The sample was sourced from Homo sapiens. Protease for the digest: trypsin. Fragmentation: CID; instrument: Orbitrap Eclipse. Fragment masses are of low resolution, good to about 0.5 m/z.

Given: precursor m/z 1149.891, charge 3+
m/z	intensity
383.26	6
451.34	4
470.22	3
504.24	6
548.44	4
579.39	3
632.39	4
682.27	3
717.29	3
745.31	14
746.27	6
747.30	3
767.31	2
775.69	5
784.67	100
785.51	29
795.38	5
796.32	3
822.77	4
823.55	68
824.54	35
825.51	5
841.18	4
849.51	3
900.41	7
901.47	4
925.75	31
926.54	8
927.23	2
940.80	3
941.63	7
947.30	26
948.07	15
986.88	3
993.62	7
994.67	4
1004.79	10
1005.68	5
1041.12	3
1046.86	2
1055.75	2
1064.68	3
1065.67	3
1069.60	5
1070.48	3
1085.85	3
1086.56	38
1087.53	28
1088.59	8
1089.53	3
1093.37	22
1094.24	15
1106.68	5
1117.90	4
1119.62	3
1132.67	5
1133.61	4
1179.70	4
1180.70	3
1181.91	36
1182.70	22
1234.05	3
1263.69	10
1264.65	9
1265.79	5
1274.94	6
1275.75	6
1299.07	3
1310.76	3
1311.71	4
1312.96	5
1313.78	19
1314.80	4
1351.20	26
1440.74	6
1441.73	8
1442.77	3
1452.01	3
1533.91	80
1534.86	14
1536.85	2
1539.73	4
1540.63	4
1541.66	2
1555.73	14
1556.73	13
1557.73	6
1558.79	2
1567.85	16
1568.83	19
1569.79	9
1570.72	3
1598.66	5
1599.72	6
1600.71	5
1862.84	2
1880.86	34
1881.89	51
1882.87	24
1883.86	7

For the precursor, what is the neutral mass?
3446.651 Da. Working: subtract the proton mass 1.00728 from the m/z, then multiply by 3.

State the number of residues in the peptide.
A total of 24 residues.

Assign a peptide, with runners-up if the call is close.
[TMTpro]-AMTEYWPQEDPDIPC[Carbamidomethyl]MDAGLPFQK[TMTpro]
P(correct): 99%

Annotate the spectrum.
451.34 -> y1, 579.39 -> y2, 784.67 -> y11(2+), 823.55 -> y4, 824.54 -> y4+i, 841.18 -> y12(2+), 900.41 -> b5, 901.47 -> b5+i, 947.30 -> y14(2+), 993.62 -> y6, 994.67 -> y6+i, 1004.79 -> y15(2+), 1064.68 -> y7, 1086.56 -> b6, 1087.53 -> b6+i, 1179.70 -> y8, 1180.70 -> y8+i, 1181.91 -> y18(2+), 1310.76 -> y9, 1311.71 -> b8, 1440.74 -> b9, 1536.85 -> y23(2+), 1555.73 -> b10, 1556.73 -> b10+i, 1567.85 -> y11, 1568.83 -> y11+i, 1862.84 -> b13-18, 1880.86 -> b13

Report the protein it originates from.
MAGUK p55 subfamily member 4 (MPP4, Q96JB8), residues 249 to 272.

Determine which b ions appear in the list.
b5, b6, b8, b9, b10 and b13.